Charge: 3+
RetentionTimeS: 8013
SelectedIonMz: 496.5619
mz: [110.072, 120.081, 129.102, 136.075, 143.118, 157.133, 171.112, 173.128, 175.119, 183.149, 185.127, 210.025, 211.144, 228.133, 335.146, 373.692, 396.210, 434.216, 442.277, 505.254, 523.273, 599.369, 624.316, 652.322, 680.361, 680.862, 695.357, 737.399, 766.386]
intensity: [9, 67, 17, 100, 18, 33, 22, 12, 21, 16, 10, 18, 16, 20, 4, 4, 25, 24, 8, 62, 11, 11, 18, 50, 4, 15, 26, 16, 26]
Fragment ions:
imm. Y: 136.08
imm. F: 120.08
y4: 505.25
y5: 652.32
a2: 157.13
y3: 434.22
int(AV): 171.11
y1: 175.12
int(AV-28): 143.12
b2: 185.13
y2: 335.15
Proposed sequence: ALAEQC(+57.02)YFAVC(+57.02)R (prob. 99%)
PTMs: carbamidomethylation on C6 and carbamidomethylation on C11
Chemical formula: C64H98N18O19S2
Monoisotopic mass: 1486.6697 Da
Precursor mass error: -3.9 ppm
Neutral mass: 1486.664 Da
Order not shown by the fragments: A1-L2, A3-Y7

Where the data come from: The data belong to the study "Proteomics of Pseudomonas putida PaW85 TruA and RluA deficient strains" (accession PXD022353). The origin of the sample is Pseudomonas putida KT2440. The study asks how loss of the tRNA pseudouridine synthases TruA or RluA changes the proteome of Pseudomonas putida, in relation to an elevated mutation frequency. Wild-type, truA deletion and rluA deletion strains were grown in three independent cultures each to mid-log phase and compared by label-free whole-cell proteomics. Conditions of this sample: strain: PaW85 (KT2440 isogenic); material: whole cells; genotype: wild type; medium: M9 glucose + casamino acids; time: mid-log phase. The digestion used trypsin. Mass spectrometer: LTQ Orbitrap XL.